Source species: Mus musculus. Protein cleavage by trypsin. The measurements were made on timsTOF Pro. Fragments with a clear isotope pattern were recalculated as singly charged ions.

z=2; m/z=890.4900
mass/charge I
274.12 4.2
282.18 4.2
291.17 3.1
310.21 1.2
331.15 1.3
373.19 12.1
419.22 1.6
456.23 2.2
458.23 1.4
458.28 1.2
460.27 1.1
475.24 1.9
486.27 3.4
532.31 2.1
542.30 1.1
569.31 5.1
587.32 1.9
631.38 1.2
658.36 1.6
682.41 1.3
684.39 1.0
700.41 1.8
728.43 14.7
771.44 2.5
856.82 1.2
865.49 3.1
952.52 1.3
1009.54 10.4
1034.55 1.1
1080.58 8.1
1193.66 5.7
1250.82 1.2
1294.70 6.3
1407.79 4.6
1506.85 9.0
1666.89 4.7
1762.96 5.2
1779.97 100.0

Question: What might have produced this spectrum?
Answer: IC(cam)VITLAGSHPVLQSGK
Conf.: 0.99

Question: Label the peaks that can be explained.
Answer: 274.12 [b2] | 291.17 [y3] | 310.21 [internal PVL] | 373.19 [b3] | 419.22 [y4] | 458.28 [a4] | 486.27 [b4] | 532.31 [y5] | 569.31 [b5-H2O] | 587.32 [b5] | 631.38 [y6] | 700.41 [b6] | 728.43 [y7] | 771.44 [b7] | 865.49 [y8] | 952.52 [y9] | 1009.54 [y10] | 1034.55 [b10-H2O] | 1080.58 [y11] | 1193.66 [y12] | 1294.70 [y13] | 1407.79 [y14] | 1506.85 [y15] | 1666.89 [y16] | 1779.97 [precursor]

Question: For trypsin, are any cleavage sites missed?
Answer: No, none.

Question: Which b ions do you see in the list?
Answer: b2, b3, b4, b5, b6 and b7.